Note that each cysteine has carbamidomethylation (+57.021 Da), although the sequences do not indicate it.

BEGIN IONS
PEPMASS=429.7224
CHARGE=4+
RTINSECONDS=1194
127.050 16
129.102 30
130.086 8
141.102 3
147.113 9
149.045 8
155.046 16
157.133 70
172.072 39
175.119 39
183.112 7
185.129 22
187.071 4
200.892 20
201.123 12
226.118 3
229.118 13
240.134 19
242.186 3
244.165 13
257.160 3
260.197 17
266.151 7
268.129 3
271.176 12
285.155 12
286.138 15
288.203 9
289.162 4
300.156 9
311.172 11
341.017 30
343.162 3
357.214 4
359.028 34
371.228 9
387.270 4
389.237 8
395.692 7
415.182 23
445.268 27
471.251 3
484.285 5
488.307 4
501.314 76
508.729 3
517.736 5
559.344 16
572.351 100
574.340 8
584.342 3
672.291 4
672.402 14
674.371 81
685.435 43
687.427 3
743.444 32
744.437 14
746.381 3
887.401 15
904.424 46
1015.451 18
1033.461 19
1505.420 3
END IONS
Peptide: LKDINVENTEDNRR - 99%
Modifications: none
Molecular formula: C69H118N24O27
Backbone bonds with an ion: 8 of 13
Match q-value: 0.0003
Ion assignments: 904.424: y7, 175.119: y1, 445.268: y3, 1033.461: y8, 1015.451: y8-H2O, 887.401: y7-NH3, 395.692: y6++, 357.214: b3, 584.342: b5, 242.186: b2, 508.729: y8-NH3++
Likely co-fragmented peptide: GNLANVIR, 2+, precursor 428.75. Ions: 172.072: b2, 285.155: b3, 288.203: y2, 387.270: y3, 501.314: y4, 572.351: y5, 685.435: y6

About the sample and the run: Species sampled: Apis mellifera. Proteins were proteolysed with trypsin. Mass spectrometer: Q Exactive.